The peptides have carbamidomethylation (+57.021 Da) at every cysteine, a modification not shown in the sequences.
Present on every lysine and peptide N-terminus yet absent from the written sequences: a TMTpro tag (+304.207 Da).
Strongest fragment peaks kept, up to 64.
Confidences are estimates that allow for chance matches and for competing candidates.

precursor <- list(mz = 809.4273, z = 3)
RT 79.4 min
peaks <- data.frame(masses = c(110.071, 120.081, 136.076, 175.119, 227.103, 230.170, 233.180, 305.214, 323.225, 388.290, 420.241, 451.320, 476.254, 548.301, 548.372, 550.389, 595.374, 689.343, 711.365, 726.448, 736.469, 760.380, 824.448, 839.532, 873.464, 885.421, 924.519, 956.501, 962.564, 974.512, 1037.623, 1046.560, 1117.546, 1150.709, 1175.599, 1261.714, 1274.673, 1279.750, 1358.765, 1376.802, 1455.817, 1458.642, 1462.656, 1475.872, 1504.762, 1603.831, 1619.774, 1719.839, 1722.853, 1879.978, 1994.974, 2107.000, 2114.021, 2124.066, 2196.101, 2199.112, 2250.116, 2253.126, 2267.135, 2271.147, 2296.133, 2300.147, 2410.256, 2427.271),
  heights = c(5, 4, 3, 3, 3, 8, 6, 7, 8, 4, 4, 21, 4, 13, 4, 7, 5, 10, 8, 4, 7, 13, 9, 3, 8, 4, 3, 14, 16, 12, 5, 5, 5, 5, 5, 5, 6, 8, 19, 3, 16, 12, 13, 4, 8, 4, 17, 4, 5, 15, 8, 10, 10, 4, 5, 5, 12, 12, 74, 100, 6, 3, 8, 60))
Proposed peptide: GADYLVTEVENGGSLGSK with a sodium ion in place of a proton (+21.982 Da) (unlocalised) (0.40)
Precursor neutral mass: 2425.260 Da
Fragment assignments: y1 = 451.320, y3 = 595.374, b3 = 548.301, b4 = 711.365, b5 = 824.448, b8 = 1175.599, Imm-Y = 136.076, tag ion = 305.214

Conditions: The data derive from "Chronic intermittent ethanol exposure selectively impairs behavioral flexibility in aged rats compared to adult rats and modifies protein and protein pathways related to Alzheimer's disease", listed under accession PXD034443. The sample was prepared from Rattus norvegicus. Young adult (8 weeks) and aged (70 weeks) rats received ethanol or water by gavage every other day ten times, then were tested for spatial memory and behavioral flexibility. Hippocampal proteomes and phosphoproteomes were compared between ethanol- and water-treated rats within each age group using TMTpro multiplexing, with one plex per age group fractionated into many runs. Conditions of this sample: material: hippocampus; time: aged (70 weeks old at start); tmt mix: ethanol gavage and water gavage rats; fraction: 21. The protein sample was treated with trypsin for digestion. Mass spectrometer: Q Exactive HF.